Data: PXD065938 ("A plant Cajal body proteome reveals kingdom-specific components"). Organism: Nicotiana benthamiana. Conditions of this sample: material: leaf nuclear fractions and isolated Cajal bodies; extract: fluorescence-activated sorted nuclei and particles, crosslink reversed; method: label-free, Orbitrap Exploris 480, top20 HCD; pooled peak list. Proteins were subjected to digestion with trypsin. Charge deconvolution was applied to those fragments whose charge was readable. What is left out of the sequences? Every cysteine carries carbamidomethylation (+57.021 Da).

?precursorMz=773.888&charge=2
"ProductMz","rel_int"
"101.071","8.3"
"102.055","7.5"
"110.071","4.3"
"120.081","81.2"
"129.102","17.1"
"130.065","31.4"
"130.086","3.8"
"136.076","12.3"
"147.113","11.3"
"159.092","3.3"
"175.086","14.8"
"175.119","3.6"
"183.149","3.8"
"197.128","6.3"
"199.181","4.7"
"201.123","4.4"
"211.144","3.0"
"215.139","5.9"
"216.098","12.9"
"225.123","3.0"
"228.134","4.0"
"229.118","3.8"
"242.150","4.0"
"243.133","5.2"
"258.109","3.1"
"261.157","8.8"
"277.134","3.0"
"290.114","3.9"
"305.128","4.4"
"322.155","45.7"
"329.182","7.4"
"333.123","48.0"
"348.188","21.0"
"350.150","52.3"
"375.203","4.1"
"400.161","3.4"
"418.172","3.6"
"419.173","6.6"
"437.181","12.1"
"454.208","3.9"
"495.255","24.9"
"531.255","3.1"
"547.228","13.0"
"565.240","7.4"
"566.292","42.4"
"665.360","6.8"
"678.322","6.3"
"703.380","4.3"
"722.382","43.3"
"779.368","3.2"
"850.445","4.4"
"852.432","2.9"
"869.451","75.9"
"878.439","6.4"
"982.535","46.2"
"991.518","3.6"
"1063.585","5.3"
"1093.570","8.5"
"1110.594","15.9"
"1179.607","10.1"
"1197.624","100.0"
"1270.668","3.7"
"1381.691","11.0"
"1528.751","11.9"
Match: FW(+15.99)SQIFGVAFSNK [75%]
Neutral mass: 1545.761 Da
Ion assignments: {"147.113": "y1", "261.157": "y2", "348.188": "y3", "495.255": "y4", "566.292": "y5", "665.360": "y6", "722.382": "y7", "869.451": "y8", "982.535": "y9", "1110.594": "y10", "1197.624": "y11", "350.150": "b2", "437.181": "b3", "565.240": "b4", "678.322": "b5", "129.102": "y1-H2O", "130.086": "y1-NH3", "852.432": "y8-NH3", "1093.570": "y10-NH3", "1179.607": "y11-H2O", "1381.691": "y12-H2O", "419.173": "b3-H2O", "547.228": "b4-H2O", "322.155": "a2", "216.098": "internal SQ", "228.134": "internal GVA", "242.150": "internal QI", "290.114": "internal W(+15.99)S", "329.182": "internal SQI", "375.203": "internal FGVA", "400.161": "internal W(+15.99)SQ-H2O", "418.172": "internal W(+15.99)SQ", "531.255": "internal W(+15.99)SQI", "101.071": "imm Q", "120.081": "imm F", "159.092": "imm W"}